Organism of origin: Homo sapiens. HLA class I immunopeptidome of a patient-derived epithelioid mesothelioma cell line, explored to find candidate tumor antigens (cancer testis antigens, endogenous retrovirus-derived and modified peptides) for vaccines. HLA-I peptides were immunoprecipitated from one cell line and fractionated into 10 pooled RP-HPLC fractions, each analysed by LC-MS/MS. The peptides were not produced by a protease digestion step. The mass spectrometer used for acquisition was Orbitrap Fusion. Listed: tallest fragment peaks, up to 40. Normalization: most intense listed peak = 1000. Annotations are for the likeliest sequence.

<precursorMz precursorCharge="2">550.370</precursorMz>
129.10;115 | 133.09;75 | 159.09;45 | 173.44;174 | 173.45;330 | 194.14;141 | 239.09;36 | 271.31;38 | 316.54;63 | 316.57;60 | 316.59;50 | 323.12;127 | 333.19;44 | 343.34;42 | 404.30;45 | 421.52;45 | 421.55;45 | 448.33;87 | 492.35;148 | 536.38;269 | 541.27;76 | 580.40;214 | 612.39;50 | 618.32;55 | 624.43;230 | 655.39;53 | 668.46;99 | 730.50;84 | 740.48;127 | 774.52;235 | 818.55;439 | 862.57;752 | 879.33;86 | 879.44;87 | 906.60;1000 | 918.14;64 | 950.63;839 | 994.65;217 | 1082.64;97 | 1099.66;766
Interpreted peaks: nothing assigned
Peptide: no confident match
Observed mass: 1098.725 Da